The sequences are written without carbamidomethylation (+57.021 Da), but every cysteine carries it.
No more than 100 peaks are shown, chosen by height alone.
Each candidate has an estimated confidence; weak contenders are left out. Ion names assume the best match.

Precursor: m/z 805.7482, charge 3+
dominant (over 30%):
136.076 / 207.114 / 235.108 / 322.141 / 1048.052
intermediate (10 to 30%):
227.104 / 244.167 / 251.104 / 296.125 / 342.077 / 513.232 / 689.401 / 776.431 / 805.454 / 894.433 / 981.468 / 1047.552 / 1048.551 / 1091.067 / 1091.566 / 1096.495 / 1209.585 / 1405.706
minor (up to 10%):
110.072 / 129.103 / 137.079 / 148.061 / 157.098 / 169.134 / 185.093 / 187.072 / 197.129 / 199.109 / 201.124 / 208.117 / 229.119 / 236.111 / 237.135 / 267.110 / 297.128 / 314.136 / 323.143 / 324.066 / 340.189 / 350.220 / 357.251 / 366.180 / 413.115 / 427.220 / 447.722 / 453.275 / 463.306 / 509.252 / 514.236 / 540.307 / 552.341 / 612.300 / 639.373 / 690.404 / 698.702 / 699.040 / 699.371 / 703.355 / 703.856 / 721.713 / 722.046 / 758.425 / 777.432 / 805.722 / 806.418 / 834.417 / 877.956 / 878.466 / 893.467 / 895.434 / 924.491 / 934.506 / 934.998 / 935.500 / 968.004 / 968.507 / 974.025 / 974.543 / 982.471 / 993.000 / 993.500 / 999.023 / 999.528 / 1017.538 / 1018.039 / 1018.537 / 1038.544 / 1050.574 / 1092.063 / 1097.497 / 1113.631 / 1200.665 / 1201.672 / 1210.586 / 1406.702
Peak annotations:
* 110.072 = Imm-H
* 136.076 = Imm-Y
* 137.079 = Imm-Y M+1
* 148.061 = y1
* 157.098 = int(SP-CO)
* 169.134 = int(PV-CO)
* 185.093 = int(SP)
* 197.129 = int(PV)
* 199.109 = int(PE-CO)
* 207.114 = a2
* 208.117 = a2 M+1
* 227.104 = int(PE)
* 229.119 = y2-H2O
* 235.108 = b2
* 236.111 = b2 M+1
* 237.135 = int(VH)
* 251.104 = int(YS)
* 267.110 = int(HE)
* 296.125 = int(SPE-H2O)
* 297.128 = int(SPE-H2O) M+1
* 314.136 = int(SPE)
* 322.141 = b3
* 323.143 = b3 M+1
* 340.189 = int(PEL)
* 350.220 = int(IVH)
* 366.180 = int(VHE)
* 427.220 = int(SPEL)
* 447.722 = y8++
* 453.275 = int(PELI)
* 463.306 = int(LIVH)
* 513.232 = y4
* 514.236 = y4 M+1
* 552.341 = int(PELIV)
* 612.300 = y5
* 689.401 = int(PELIVH)
* 690.404 = int(PELIVH) M+1
* 698.702 = y19+++
* 699.040 = y19+++ M+1
* 699.371 = y19+++ M+2
* 703.355 = y13++
* 703.856 = y13++ M+1
* 877.956 = y16++
* 893.467 = b17-H2O++
* 894.433 = y8
* 895.434 = y8 M+1
* 934.506 = y17++
* 981.468 = y9
* 982.471 = y9 M+1
* 999.023 = y18++
* 999.528 = y18++ M+1
* 1038.544 = y19-H2O++
* 1047.552 = y19++
* 1048.052 = y19++ M+1
* 1048.551 = y19++ M+2
* 1091.067 = y20++
* 1091.566 = y20++ M+1
* 1092.063 = y20++ M+2
* 1096.495 = y10
* 1097.497 = y10 M+1
* 1209.585 = y11
* 1210.586 = y11 M+1
* 1405.706 = y13
* 1406.702 = y13 M+1
Leading candidate: AYSPELIVHPVLDSPNAVHEVE (0.99)
Mods: none
Matched intensity: 77%
Backbone bonds with an ion: 13 of 21
Species: Homo sapiens
Neutral mass: 2414.223 Da
Order not shown by the fragments: A1-Y2, I7-H9, P10-V11, P15-A17, H19-V21

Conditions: organism=Homo sapiens. Ion dissociation was performed by HCD.